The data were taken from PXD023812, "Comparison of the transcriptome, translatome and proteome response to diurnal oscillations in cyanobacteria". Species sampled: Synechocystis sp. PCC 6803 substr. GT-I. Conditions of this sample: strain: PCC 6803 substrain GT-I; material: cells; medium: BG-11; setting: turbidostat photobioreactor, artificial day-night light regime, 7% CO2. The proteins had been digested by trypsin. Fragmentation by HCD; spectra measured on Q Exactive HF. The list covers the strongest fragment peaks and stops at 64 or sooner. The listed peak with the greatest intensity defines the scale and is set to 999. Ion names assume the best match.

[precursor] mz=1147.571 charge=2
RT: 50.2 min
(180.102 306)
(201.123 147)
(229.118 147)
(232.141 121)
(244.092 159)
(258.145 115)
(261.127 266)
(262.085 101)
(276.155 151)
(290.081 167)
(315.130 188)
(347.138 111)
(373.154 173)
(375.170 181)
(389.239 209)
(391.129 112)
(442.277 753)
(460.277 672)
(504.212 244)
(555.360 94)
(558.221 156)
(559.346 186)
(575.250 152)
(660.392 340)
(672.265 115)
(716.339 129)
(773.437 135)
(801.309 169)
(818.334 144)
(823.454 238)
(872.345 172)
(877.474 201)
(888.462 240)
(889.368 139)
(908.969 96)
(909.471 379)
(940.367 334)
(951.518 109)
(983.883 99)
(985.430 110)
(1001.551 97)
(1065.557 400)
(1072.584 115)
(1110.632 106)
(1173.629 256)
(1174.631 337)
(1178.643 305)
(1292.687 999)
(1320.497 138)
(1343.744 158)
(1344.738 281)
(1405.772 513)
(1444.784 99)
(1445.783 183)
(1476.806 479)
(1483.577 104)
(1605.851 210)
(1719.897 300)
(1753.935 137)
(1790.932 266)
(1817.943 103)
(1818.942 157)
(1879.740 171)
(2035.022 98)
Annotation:
| m/z | ion |
|---|---|
| 201.12 | TV internal |
| 244.09 | NE internal |
| 258.15 | y2-H2O |
| 261.13 | b2 |
| 262.09 | M(ox)N internal |
| 276.16 | y2 |
| 315.13 | NEA internal |
| 375.17 | b3 |
| 389.24 | y3 |
| 391.13 | M(ox)NE internal |
| 460.28 | y4 |
| 504.21 | b4 |
| 558.22 | b5-NH3 |
| 559.35 | y5 |
| 575.25 | b5 |
| 660.39 | y6 |
| 672.27 | b6-NH3 |
| 801.31 | b7-NH3 |
| 818.33 | b7 |
| 823.45 | y7 |
| 872.35 | b8-NH3 |
| 889.37 | b8 |
| 951.52 | y8 |
| 985.43 | b9-NH3 |
| 1065.56 | y9 |
| 1178.64 | y10 |
| 1292.69 | y11 |
| 1405.77 | y12 |
| 1476.81 | y13 |
| 1605.85 | y14 |
| 1719.90 | y15 |
| 1790.93 | y16 |
Putative IDs:
1. LM(ox)NEANEAINLNQYTVALEK (confident)
Elemental formula: C98H160N26O35S
Backbone bonds with an ion: 17 of 19
Source protein: Slr1160 protein (slr1160, P74233)
Protein positions: 68-87
Protein's organism: Synechocystis sp.
Measured neutral mass: 2293.127 Da
Another precursor seems to contribute: SVC(cam)EPM(ox)QTGITAIDAM(ox)IPIGR [z=2] - y2 232.14, b3 347.14, y4 442.28, y5 555.36, y7 773.44, y8 888.46, y9 1001.55, y10 1072.58, y11 1173.63, y13 1343.74, y14 1444.78